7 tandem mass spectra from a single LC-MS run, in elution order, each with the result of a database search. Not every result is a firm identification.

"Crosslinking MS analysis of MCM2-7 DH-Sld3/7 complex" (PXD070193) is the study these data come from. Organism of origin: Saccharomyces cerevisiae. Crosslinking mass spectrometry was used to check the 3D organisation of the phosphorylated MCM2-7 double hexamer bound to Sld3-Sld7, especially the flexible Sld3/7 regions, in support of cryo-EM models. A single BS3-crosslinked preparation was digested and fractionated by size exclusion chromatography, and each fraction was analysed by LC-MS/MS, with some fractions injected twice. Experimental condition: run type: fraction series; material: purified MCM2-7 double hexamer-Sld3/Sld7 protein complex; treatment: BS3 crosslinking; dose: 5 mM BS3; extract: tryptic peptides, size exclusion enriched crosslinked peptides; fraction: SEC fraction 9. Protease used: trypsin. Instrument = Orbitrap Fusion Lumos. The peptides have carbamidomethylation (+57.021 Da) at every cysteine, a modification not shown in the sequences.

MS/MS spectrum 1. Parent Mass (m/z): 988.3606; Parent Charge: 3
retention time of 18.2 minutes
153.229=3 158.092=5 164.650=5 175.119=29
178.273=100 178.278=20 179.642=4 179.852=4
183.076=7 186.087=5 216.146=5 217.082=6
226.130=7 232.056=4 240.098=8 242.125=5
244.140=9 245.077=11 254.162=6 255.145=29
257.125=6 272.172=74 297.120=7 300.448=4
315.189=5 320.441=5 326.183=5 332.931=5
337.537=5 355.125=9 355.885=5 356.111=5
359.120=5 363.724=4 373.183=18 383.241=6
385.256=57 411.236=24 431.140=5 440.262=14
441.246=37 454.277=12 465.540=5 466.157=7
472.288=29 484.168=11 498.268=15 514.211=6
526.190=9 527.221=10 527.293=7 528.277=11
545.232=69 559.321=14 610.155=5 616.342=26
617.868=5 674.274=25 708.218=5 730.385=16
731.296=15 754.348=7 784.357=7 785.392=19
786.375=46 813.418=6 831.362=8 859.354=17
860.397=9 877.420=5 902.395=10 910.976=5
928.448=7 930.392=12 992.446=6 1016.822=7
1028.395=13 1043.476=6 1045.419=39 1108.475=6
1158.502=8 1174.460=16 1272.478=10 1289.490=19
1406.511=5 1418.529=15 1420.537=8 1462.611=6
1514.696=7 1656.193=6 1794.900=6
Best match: RSEGDEGQADDDEQQDDDM[Oxidation]N[Deamidated]GS[Phospho]SLPR [0.90]
Annotation: y2 (272.172), b5 (545.232), y3 (385.256), b10 (1045.419), y4 (472.288), y2-NH3 (255.145), y1 (175.119), b6 (674.274), b3 (373.183), b8 (859.354), b7 (731.296), b10-NH3 (1028.395), y4-H2O (454.277), b9 (930.392), internal DE (245.077), b5-H2O (527.221), a9 (902.395), b2 (244.140), y8-H3PO4 (860.397), a8 (831.362), b2-H2O (226.130), b10-H2O 2+ (514.211), y2-H2O (254.162), internal QQ (257.125), internal SE (217.082), internal GQ (186.087), y1-NH3 (158.092), a2 (216.146), internal QDD (359.120), internal EGDE (431.140)

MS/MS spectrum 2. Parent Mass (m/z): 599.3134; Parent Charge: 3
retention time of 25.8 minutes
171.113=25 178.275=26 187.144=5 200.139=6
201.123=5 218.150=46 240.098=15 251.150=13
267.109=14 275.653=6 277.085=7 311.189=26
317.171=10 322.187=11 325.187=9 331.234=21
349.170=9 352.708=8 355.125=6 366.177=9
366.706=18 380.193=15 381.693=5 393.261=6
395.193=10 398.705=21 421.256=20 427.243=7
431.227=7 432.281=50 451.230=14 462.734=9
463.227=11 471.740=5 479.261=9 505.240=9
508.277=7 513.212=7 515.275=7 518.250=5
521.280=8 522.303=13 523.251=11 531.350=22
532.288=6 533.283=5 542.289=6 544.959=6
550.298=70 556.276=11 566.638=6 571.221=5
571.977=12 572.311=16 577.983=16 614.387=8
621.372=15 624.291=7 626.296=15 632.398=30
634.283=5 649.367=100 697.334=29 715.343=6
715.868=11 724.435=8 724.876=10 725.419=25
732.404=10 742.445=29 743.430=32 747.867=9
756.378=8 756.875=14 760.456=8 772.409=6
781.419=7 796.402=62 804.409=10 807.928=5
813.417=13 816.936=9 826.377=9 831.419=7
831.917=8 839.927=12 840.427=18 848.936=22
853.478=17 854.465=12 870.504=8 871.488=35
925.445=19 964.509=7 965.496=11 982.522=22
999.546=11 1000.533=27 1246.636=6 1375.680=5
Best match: VAIHEVM[Oxidation]EQ[Ammonia-loss]QTVTIAK [0.70] or VAIHEVM[Oxidation]EQQ[Ammonia-loss]TVTIAK [0.05]
Localization is not certain.
Annotation (top candidate): b6 (649.367), b5 (550.298), b7 (796.402), y4 (432.281), y2 (218.150), y8 (871.488), y7-NH3 (743.430), y6 (632.398), y7-H2O (742.445), y9 (1000.533), b2 (171.113), y15 2+ (848.936), y9-H2O (982.522), y5 (531.350), y3 (331.234), b7 2+ (398.705), b4 (421.256), b8 (925.445), y15-H2O 2+ M+1 (840.427), y8-H2O (853.478), prec-CH4SO 3+ (577.983), a6 (621.372), internal Q[Ammonia-loss]Q (240.098), internal IHE (380.193), y13 2+ (756.875), internal AIHE (451.230), internal HE (267.109), a5 (522.303), y14 2+ (813.417), internal IH (251.150), y8-NH3 (854.465), y15-H2O 2+ (839.927), b8 2+ (463.227), internal AIH (322.187), y14-H2O 2+ (804.409), y13-CH4SO 2+ (724.876), b7-CH4SO (732.404), y13-H2O 2+ (747.867), internal HEV (366.177), y15-CH4SO 2+ (816.936), b6 2+ (325.187), internal IHEV (479.261), y6-H2O (614.387), y7 (760.456), y14-CH4SO 2+ (781.419), internal M[Oxidation]E (277.085), b11-H2O 2+ (624.291), y8-H2O 2+ (427.243), internal HEVM[Oxidation] (513.212), b5-H2O (532.288), a4 (393.261), b5 2+ (275.653), y2-H2O (200.139), y11 (1246.636), y2-NH3 (201.123), y12 (1375.680)

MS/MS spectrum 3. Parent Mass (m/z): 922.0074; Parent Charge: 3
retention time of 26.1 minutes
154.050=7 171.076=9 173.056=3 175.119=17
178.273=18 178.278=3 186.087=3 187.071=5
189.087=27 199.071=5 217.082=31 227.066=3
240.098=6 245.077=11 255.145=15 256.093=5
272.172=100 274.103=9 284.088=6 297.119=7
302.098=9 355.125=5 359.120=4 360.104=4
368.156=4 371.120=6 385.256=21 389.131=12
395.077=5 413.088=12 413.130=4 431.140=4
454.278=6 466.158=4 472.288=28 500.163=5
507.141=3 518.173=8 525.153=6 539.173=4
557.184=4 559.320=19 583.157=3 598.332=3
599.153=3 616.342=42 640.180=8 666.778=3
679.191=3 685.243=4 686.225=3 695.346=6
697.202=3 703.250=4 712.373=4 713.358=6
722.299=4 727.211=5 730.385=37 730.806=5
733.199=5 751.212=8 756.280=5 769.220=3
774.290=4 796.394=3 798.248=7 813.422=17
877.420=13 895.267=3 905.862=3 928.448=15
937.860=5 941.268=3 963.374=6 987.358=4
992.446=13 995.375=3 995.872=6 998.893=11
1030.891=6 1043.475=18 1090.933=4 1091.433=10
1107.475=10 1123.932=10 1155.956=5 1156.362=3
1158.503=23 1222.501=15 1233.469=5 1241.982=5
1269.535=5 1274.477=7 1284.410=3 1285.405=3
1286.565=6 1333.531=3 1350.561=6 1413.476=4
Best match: SEGDEGQADEDEQQDDDM[Oxidation]NGSSLPR + an aluminium ion in place of three protons (+23.958 Da) (site open) [0.90]
Annotation: y2 (272.172), y6 (616.342), y7 (730.385), b2 (217.082), y4 (472.288), a2 (189.087), y11-CH4SO (1158.503), y3 (385.256), y5 (559.320), y10-CH4SO (1043.475), y8-CH4SO (813.422), y1 (175.119), y11 (1222.501), y9-CH4SO (928.448), y2-NH3 (255.145), y8 (877.420), y9 (992.446), b4 (389.131), internal DE (245.077), y10 (1107.475), b3 (274.103), internal EGD (302.098), b5 (518.173), y23 2+ (1274.477), b4-H2O (371.120), internal EGD-H2O (284.088), y12 (1350.561), y7-NH3 (713.358), y4-H2O (454.278), y12-CH4SO (1286.565), b5-H2O (500.163), internal EG (187.071), y13-H2O 2+ (730.806), b2-H2O (199.071), b8-H2O (756.280), b3-H2O (256.093), y7-H2O (712.373), b6-H2O (557.184), b8 (774.290), internal EGDE (431.140), internal QDD (359.120), b7 (703.250), b7-H2O (685.243), internal GQ (186.087), y6-H2O (598.332), b9-H2O (895.267), internal GD (173.056), y12-NH3 (1333.531), internal DE-H2O (227.066), y12-H2O 2+ (666.778), b7-NH3 (686.225)

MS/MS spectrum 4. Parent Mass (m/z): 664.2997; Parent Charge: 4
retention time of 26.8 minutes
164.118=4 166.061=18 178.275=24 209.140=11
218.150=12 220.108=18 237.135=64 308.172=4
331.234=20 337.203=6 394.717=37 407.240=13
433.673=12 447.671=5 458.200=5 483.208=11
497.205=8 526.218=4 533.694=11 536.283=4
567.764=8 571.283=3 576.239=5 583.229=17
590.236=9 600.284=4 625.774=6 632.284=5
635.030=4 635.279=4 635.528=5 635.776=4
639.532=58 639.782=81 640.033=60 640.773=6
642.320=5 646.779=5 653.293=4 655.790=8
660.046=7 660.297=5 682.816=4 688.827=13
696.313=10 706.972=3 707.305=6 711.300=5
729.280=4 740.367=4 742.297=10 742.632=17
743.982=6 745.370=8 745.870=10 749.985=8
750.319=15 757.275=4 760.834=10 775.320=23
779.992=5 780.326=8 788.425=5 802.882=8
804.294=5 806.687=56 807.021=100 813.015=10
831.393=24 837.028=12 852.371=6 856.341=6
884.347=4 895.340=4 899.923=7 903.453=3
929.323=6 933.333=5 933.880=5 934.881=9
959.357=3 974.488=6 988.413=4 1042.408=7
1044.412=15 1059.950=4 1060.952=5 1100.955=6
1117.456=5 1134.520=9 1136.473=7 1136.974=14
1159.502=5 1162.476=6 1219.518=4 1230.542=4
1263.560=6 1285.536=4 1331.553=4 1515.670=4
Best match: VHK[Acetyl]ECCHGDLLECADDRADLAK [0.90]
Annotation: y20 3+ M+1 (807.021), y21 4+ M+1 (639.782), b2 (237.135), y21 4+ M+2 (640.033), y21 4+ (639.532), y20 3+ (806.687), y7 2+ (394.717), y15 2+ (831.393), b19 3+ (775.320), y3 (331.234), b9 2+ (583.229), y19 3+ M+1 (750.319), b3 (407.240), y12 2+ (688.827), y2 (218.150), a2 (209.140), b20 3+ (813.015), b5 (696.313), b12 2+ (760.834), y13 2+ M+1 (745.870), y10 (1134.520), y13 2+ (745.370), y19 3+ (749.985), y10 2+ (567.764), y14 2+ (802.882), b7 2+ (497.205), y16 2+ (899.923), prec-NH3 4+ (660.046), y11 (1263.560), b19 2+ (1162.476), y18 3+ M+1 (707.305), y9 (974.488), y21 3+ (852.371), y6 2+ (337.203), b6 (856.341), y11 2+ (632.284), y7 (788.425), b15 2+ (933.880), internal ADDR (458.200), prec-NH3 4+ M+1 (660.297), y18 2+ (1059.950), b4 (536.283), y16 3+ (600.284), internal HK[Acetyl] (308.172), y8 (903.453), y18 3+ (706.972)

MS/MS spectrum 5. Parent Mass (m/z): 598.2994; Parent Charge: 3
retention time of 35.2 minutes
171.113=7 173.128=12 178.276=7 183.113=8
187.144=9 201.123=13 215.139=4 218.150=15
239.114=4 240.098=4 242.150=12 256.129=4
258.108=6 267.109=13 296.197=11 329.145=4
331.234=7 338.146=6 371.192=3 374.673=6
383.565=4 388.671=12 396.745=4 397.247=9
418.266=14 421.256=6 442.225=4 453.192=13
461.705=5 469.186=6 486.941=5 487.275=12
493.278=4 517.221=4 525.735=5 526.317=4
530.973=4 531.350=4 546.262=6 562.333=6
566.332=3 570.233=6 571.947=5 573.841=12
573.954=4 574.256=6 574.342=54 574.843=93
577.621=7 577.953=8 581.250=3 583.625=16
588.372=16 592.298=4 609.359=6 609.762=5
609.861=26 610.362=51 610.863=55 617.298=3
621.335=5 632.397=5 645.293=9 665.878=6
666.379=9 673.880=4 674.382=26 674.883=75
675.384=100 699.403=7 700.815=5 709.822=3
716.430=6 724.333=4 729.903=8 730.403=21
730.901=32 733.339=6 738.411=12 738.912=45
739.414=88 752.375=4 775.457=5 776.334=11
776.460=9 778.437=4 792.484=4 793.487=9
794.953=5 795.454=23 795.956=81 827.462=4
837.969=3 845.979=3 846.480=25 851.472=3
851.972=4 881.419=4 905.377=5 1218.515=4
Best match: VAIHEAMEQQTISIAK and an aluminium ion in place of three protons (+23.958 Da), position not fixed by the fragments [0.40]
Annotation: y2 (218.150), y4 (418.266), b8 2+ (453.192), y2-NH3 (201.123), b7 2+ (388.671), b7 (776.334), b6 (645.293), y3 (331.234), b2 (171.113), b5 (574.256), b4 (421.256), a5 (546.262), b8 (905.377), y6 (632.397), y5 (531.350), b9 2+ (517.221), prec-H2O 3+ (592.298), a6 (617.298), b10 2+ (581.250)

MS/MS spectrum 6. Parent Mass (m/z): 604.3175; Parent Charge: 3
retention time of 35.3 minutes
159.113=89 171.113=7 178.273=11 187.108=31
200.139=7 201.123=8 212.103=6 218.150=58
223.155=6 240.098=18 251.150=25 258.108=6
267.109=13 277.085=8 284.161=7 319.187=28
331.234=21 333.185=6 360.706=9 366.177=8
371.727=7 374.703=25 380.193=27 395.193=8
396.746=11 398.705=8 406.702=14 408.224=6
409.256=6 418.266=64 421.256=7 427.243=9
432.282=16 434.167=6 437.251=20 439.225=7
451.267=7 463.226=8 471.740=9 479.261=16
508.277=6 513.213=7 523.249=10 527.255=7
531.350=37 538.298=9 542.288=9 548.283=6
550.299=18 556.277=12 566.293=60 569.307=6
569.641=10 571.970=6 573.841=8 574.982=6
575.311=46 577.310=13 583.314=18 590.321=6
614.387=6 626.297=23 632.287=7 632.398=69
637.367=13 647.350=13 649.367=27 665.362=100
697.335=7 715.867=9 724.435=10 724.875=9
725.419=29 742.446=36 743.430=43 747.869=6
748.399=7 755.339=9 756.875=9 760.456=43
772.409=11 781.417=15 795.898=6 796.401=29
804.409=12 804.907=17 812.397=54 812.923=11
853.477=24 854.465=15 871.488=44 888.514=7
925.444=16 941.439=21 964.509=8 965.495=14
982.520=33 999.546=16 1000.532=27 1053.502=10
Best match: no peptide assigned

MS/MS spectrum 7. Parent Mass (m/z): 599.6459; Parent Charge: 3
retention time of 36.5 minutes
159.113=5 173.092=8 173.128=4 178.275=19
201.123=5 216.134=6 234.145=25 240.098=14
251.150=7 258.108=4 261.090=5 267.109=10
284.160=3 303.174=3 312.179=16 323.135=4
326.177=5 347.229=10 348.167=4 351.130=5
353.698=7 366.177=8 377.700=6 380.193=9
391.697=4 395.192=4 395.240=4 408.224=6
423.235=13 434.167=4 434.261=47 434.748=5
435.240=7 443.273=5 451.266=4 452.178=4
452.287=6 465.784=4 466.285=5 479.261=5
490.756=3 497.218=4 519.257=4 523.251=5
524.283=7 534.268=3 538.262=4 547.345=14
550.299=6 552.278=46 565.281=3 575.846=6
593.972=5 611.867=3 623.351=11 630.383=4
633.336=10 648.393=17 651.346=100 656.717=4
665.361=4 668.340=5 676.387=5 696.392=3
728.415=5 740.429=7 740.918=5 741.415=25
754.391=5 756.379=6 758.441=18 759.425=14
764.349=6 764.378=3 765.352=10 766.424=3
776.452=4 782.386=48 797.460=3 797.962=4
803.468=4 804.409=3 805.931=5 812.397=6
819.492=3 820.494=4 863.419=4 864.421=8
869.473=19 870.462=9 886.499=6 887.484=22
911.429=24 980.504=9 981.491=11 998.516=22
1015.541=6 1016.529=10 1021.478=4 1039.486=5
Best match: TAIHEVMEQQT[Dehydrated]ISISK [0.70]
Annotation: b6 (651.346), b7 (782.386), y4 (434.261), b5 (552.278), y2 (234.145), y7-NH3 (741.415), b8 (911.429), y9-NH3 (998.516), y8-NH3 (869.473), y7 (758.441), y5 (547.345), internal EQ-H2O (240.098), b4 (423.235), a6 (623.351), y3 (347.229), b6-H2O (633.336), internal HE (267.109), internal IHE (380.193), internal HEV (366.177), b2 (173.092), internal IH (251.150), y7-H2O (740.429), y8-NH3 2+ (435.240), a5 (524.283), y13 2+ (756.379), y9 (1015.541), y2-H2O (216.134), y8 (886.499), internal ME (261.090), y8-H2O 2+ (434.748), internal IS (201.123), a7 (754.391), prec-NH3 3+ (593.972), b6 2+ (326.177), internal IHEV (479.261), b9 (1039.486), internal EQ (258.108), internal HEV-H2O (348.167), b9-H2O (1021.478), y6 (630.383), a4 (395.240), b7 2+ (391.697), internal HEVM (497.218), internal IS-CO (173.128), b7-H2O (764.378), y14-NH3 2+ (804.409), b5-H2O (534.268), y10-NH3 2+ (565.281), internal T[Dehydrated]IS (284.160)